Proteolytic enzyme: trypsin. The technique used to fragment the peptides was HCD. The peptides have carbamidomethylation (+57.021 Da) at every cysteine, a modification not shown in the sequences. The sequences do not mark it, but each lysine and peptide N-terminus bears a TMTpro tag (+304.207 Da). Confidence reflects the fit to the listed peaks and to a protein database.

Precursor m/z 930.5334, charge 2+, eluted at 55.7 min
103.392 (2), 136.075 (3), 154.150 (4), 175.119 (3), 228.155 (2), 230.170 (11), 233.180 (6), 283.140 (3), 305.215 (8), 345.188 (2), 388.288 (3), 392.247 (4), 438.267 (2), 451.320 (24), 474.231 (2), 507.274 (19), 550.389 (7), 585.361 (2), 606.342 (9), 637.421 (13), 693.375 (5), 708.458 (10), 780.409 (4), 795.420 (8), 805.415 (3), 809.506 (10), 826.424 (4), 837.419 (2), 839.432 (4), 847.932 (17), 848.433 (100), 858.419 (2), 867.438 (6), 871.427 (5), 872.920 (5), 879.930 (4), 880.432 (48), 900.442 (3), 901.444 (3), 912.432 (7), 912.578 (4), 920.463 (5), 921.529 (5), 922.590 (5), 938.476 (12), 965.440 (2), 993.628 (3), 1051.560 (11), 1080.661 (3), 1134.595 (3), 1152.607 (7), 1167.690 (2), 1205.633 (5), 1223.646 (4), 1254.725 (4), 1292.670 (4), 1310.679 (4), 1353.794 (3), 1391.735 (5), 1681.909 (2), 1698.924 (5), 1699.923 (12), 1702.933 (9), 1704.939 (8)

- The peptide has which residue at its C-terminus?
  Residue: lysine (K).

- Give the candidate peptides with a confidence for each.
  {"SDVSSSALTASVK": "99%"}

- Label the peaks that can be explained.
  305.215 intact tag | 392.247 b1 | 451.320 y1 | 507.274 b2 | 550.389 y2 | 606.342 b3 | 637.421 y3 | 693.375 b4 | 708.458 y4 | 780.409 b5 | 809.506 y5 | 867.438 b6 | 920.463 b7-H2O | 921.529 parent-H2O^2 | 922.590 y6 | 938.476 b7 | 993.628 y7 | 1051.560 b8 | 1080.661 y8 | 1134.595 b9-H2O | 1152.607 b9 | 1167.690 y9 | 1205.633 b10-H2O | 1223.646 b10 | 1254.725 y10 | 1292.670 b11-H2O | 1310.679 b11 | 1353.794 y11 | 1391.735 b12-H2O